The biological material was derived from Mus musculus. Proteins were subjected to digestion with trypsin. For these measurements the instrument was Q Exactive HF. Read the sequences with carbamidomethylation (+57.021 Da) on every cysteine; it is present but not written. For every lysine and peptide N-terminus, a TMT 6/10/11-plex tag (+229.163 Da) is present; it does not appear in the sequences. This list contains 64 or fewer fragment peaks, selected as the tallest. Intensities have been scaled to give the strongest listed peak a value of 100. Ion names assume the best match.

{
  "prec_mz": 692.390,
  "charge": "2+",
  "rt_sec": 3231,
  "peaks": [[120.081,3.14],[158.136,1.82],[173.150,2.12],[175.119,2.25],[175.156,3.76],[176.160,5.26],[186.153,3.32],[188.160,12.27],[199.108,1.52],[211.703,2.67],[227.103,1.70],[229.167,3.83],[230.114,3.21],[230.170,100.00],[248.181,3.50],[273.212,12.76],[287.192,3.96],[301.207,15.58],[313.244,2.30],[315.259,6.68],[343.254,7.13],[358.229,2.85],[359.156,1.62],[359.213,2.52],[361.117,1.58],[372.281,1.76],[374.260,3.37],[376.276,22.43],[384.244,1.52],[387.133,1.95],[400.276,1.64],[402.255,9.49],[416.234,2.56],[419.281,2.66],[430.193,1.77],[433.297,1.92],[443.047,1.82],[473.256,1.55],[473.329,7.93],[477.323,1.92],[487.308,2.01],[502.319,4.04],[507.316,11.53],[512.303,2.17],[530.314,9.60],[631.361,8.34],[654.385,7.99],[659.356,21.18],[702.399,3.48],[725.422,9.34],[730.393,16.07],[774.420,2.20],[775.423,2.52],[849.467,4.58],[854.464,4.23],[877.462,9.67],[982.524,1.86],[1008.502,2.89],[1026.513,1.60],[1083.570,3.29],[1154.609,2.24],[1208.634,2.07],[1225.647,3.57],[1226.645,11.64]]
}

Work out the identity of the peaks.
y1 +K 376.276, y2 +M 507.316, y3 +F 654.385, y4 +A 725.422, y5 +E 854.464, y6 +Q 982.524, y7 +T 1083.570, b1 +A 301.207, b2 +T 402.255, b3 +Q 530.314, b4 +E 659.356, b5 +A 730.393, b6 +F 877.462, b7 +M 1008.502, b2-H2O 384.244, b3-H2O 512.303, a1 273.212, a2 374.260, a3 502.319, a4 631.361, a5 702.399, a6 849.467, internal-TQ 230.114, internal-TQE 359.156, internal-TQEA 430.193, immonium F 120.081, tag ion 230.170

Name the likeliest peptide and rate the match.
ATQEAFMK
Certainty: 99%

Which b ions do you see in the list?
b1, b2, b3, b4, b5, b6 and b7.